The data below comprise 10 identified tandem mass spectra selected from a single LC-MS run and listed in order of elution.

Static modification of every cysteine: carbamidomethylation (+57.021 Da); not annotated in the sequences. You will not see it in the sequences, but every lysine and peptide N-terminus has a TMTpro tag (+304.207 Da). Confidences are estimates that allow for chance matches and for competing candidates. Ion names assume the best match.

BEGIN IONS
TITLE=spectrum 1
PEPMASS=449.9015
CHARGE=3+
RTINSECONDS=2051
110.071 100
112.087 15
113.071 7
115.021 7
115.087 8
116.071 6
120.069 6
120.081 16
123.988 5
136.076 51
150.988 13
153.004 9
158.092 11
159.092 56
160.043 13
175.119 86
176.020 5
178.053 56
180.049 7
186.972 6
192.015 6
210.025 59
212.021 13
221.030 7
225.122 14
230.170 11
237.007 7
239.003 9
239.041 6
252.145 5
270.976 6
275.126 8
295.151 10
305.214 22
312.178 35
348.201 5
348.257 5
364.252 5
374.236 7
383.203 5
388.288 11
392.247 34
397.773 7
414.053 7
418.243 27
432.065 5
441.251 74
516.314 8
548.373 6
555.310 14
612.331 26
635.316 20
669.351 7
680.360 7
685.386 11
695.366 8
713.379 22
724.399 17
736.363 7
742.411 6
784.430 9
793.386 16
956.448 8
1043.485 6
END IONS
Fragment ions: 175.119 is y1, 312.178 is y2, 225.122 is y3^2+, 635.316 is y4, 736.363 is y5, 793.386 is y6, 956.448 is y7, 392.247 is b1, 555.310 is b2, 612.331 is b3, 713.379 is b4, 158.092 is y1-17, 295.151 is y2-17, 695.366 is b4-18, 364.252 is a1, 685.386 is a4, 275.126 is internal-HH, 110.071 is H immonium, 112.087 is R-17 immonium, 136.076 is Y immonium, 159.092 is W immonium, 305.214 is whole tag
Call: SYGTWHHR
Posterior probability: 0.99
Molecular formula: C55[13C]7H87N17[15N]2O15 | Precursor mass error: +1.6 ppm

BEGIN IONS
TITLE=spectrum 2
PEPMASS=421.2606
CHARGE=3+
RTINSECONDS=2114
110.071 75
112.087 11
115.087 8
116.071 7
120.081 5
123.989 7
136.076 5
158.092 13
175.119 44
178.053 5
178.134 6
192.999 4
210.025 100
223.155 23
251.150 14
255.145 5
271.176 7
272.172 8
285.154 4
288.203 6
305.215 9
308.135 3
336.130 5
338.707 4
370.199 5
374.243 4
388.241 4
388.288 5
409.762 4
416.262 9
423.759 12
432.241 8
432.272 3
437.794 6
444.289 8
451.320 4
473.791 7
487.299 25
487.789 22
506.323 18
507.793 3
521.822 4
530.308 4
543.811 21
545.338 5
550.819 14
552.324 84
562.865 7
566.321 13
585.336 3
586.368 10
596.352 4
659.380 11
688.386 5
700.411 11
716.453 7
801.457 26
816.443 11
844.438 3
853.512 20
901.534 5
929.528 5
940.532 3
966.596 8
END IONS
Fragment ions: 175.119 is y1, 288.203 is y2, 416.262 is y3, 487.299 is y4, 586.368 is y5, 700.411 is y6, 801.457 is y7, 338.707 is b3^2+, 388.241 is b4^2+, 423.759 is b5^2+, 487.789 is b6^2+, 158.092 is y1-17, 271.176 is y2-17, 545.338 is b2-17, 659.380 is b3-17, 285.154 is internal-NVA, 112.087 is R-17 immonium, 305.215 is whole tag
Call: RTNVAQIR
Posterior probability: 0.99
Molecular formula: C47[13C]7H97N17[15N]2O15 | Precursor mass error: +1.0 ppm

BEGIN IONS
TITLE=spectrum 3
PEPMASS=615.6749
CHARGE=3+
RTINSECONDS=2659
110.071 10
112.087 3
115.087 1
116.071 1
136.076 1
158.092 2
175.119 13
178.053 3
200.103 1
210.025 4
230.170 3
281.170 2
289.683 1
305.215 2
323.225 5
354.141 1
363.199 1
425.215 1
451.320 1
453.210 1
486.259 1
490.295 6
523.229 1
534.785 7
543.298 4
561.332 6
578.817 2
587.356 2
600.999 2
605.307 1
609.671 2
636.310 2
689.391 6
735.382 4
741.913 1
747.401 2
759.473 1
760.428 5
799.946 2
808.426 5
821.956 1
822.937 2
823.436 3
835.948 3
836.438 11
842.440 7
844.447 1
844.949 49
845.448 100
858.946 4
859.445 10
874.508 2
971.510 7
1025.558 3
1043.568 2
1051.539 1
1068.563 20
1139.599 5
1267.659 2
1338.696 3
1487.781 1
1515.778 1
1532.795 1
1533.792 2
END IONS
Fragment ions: 175.119 is y1, 363.199 is y3, 523.229 is y4, 636.310 is y5, 735.382 is y6, 543.298 is y9^2+, 578.817 is y10^2+, 490.295 is b2, 561.332 is b3, 689.391 is b4, 760.428 is b5, 741.913 is b11^2+, 835.948 is b13^2+, 158.092 is y1-17, 971.510 is y8-17, 486.259 is y8-17^2+, 1068.563 is y9-17, 534.785 is y9-17^2+, 1139.599 is y10-17, 1267.659 is y11-17, 1338.696 is y12-17, 609.671 is precursor-18^3+, 112.087 is R-17 immonium, 305.215 is whole tag
Call: GQAQAPPRVICTSR
Posterior probability: 0.99
Molecular formula: C71[13C]7H134N24[15N]2O23S | Precursor mass error: +0.9 ppm

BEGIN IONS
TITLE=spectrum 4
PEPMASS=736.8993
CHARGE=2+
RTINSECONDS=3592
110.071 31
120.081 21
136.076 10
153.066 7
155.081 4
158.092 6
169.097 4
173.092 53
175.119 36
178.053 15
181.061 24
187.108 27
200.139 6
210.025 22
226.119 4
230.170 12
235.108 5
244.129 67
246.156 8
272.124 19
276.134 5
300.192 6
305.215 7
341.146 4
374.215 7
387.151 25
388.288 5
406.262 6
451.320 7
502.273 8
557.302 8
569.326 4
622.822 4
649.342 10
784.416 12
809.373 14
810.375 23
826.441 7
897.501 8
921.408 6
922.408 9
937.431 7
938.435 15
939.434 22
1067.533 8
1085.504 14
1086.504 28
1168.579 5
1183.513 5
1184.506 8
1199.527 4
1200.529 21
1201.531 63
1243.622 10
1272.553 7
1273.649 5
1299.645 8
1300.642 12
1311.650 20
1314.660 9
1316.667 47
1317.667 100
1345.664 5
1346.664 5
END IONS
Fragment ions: 175.119 is y1, 1067.533 is y8, 406.262 is b1, 569.326 is b2, 784.416 is b4, 897.501 is b5, 158.092 is y1-17, 136.076 is Y immonium, 305.215 is whole tag
Call: TYTNLCQLR
Posterior probability: 0.90
Molecular formula: C57[13C]7H106N16[15N]2O19S | Precursor mass error: +4.2 ppm

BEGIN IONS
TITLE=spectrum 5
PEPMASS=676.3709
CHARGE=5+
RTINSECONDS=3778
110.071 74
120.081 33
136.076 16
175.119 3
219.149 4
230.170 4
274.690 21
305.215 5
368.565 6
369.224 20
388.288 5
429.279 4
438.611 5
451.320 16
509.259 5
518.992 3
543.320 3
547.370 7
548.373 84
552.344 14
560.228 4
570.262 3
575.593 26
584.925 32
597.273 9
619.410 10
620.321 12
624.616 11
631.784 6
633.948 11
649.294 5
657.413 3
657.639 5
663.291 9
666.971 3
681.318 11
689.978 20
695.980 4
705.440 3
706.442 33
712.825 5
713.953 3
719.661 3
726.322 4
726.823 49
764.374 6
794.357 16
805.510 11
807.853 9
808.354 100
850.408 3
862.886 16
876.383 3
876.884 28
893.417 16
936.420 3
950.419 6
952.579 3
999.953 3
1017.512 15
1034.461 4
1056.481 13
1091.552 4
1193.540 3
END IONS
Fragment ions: 175.119 is y1, 369.224 is y3, 1017.512 is y9, 509.259 is y9^2+, 543.320 is b2, 552.344 is b4^2+, 368.565 is b4^3+, 657.413 is b6^2+, 438.611 is b6^3+, 713.953 is b7^2+, 518.992 is b8^3+, 705.440 is b7-17^2+, 110.071 is H immonium, 136.076 is Y immonium, 305.215 is whole tag
Call: THQKPIIQSEYGADAIPGIHEDPPR
Posterior probability: 0.90
Molecular formula: C138[13C]14H239N37[15N]4O45 | Precursor mass error: +4.6 ppm
Another precursor seems to contribute: AEDSGEYHCVYHFVSAPK (4+, m/z 676.84): 451.320 is y1, 548.373 is y2, 619.410 is y3, 620.321 is b3, 706.442 is y4, 764.374 is b5, 805.510 is y5, 893.417 is b6, 952.579 is y6, 1056.481 is b7, 1193.540 is b8

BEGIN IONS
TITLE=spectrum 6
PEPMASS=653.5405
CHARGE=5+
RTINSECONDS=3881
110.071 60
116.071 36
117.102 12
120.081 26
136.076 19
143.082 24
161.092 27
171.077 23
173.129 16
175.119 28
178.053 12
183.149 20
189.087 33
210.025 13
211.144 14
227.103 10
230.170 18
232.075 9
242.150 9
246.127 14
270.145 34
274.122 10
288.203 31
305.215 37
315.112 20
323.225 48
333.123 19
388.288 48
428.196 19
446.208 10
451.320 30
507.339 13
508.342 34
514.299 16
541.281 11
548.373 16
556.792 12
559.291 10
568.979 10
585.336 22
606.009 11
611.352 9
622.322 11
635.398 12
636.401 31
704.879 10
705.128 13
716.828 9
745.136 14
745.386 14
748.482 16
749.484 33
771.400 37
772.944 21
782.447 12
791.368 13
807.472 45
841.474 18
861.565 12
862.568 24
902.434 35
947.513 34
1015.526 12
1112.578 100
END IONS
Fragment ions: 175.119 is y1, 288.203 is y2, 514.299 is y4, 585.336 is y5, 771.400 is y7, 902.434 is y8, 1015.526 is y9, 1112.578 is y10, 556.792 is y10^2+, 772.944 is y11^2+, 841.474 is y12^2+, 947.513 is y14^2+, 315.112 is internal-CGP, 782.447 is internal-PDHK, 110.071 is H immonium, 120.081 is F immonium, 305.215 is whole tag
Call: STVCGPESFTPDHKPLMGEAPELR
Posterior probability: 0.90
Molecular formula: C130[13C]14H229N33[15N]4O44S2 | Precursor mass error: +1.5 ppm

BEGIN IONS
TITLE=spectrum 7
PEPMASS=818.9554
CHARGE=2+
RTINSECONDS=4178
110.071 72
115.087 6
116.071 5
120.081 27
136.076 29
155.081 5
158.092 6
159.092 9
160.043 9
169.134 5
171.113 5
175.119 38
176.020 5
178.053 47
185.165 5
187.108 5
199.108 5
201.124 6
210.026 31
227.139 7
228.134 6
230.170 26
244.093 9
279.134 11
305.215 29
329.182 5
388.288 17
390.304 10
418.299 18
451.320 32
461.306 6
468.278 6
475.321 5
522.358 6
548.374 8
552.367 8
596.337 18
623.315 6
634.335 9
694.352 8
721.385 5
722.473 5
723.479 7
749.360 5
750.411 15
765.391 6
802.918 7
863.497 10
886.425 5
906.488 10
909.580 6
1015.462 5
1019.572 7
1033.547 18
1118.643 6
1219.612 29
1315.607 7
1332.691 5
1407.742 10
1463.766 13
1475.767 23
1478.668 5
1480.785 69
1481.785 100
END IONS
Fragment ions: 175.119 is y1, 1033.547 is y10, 1219.612 is y12, 418.299 is b1, 475.321 is b2, 906.488 is b7, 1019.572 is b8, 1118.643 is b9, 158.092 is y1-17, 390.304 is a1, 305.215 is whole tag
Call: IGEGSTGIVCLAR
Posterior probability: 0.99
Molecular formula: C63[13C]7H122N18[15N]2O22S | Precursor mass error: +1.4 ppm

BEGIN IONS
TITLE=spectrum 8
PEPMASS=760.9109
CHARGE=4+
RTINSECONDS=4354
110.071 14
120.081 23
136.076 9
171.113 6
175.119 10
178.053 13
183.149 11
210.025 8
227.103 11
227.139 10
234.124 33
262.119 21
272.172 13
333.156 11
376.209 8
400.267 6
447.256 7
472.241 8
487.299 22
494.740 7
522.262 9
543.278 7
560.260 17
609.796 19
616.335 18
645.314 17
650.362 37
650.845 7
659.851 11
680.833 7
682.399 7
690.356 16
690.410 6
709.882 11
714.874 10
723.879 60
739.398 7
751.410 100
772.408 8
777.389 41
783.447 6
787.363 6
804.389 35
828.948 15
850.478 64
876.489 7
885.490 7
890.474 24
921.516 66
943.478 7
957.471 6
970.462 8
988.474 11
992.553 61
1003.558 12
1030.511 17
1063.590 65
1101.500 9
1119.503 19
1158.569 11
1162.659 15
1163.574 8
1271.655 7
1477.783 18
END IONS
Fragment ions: 175.119 is y1, 682.399 is y6, 783.447 is y7, 943.478 is y8, 472.241 is y8^2+, 1030.511 is y9, 1158.569 is y10, 1271.655 is y11, 616.335 is b8^2+, 659.851 is b9^2+, 723.879 is b10^2+, 772.408 is b11^2+, 828.948 is b12^2+, 885.490 is b13^2+, 650.845 is b9-18^2+, 714.874 is b10-18^2+, 876.489 is b13-18^2+, 110.071 is H immonium
Call: RLEGIENDSQPILLQSCTGLVTHR
Posterior probability: 0.99
Molecular formula: C123[13C]7H219N37[15N]2O42S | Precursor mass error: +1.6 ppm

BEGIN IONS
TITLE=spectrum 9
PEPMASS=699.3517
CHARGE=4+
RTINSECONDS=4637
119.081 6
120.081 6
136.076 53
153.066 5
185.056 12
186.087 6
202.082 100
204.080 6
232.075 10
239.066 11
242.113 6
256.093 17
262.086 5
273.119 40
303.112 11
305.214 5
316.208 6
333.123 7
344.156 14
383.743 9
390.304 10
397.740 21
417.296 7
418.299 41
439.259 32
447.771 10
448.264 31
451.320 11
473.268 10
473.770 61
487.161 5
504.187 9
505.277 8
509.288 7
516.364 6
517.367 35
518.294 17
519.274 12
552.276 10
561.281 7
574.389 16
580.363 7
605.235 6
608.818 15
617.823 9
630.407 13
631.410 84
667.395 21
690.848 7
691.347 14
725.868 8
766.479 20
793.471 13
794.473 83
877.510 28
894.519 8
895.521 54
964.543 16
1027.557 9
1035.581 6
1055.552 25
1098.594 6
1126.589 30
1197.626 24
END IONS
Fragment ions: 451.320 is y1, 580.363 is y2, 667.395 is y3, 561.281 is b7^2+, 617.823 is b8^2+, 552.276 is b7-18^2+, 608.818 is b8-18^2+, 120.081 is F immonium, 305.214 is whole tag
Call: QEHTFSSLFCASDAEISEK
Posterior probability: 0.90
Molecular formula: C109[13C]14H190N26[15N]4O41S | Precursor mass error: +0.0 ppm

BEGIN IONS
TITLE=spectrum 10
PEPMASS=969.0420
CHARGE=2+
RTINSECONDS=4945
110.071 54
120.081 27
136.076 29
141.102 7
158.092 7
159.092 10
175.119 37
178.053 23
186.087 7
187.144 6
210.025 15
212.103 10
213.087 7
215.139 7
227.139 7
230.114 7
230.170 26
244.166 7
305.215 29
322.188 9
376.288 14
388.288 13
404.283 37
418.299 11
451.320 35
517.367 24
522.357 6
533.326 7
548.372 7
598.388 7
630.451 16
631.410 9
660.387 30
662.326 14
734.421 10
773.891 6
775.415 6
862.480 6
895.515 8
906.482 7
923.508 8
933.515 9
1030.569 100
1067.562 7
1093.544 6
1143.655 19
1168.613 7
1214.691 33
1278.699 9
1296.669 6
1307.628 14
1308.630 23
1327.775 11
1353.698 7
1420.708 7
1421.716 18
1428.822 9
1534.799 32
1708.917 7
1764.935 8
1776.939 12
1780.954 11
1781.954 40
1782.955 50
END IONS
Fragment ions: 175.119 is y1, 660.387 is y5, 775.415 is y6, 1307.628 is y11, 1420.708 is y12, 404.283 is b1, 517.367 is b2, 630.451 is b3, 158.092 is y1-17, 376.288 is a1, 305.215 is whole tag
Call: VLISQSTEDIVLCR
Posterior probability: 0.90
Molecular formula: C77[13C]7H146N20[15N]2O27S | Precursor mass error: +3.6 ppm

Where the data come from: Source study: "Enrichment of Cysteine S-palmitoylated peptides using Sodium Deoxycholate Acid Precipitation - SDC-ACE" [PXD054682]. The study's record names Acyrthosiphon pisum and Mus musculus. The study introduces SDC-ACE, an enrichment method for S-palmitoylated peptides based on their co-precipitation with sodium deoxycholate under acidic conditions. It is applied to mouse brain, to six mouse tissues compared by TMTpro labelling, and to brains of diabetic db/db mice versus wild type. Conditions of this sample: material: tissue membrane protein fraction (pooled TMT mix of six tissues); tmt channels: kidney, heart, brain, liver, brown adipose tissue, white adipose tissue (2 replicates each), tissue mixture; extract: SDC-ACE enriched de-palmitoylated peptides; method: TMTpro labelling, high pH RP fractionation, Orbitrap Exploris 480, HCD; fraction: high pH fraction 05. Proteolytic enzyme: trypsin. For these spectra the fragmentation method was HCD.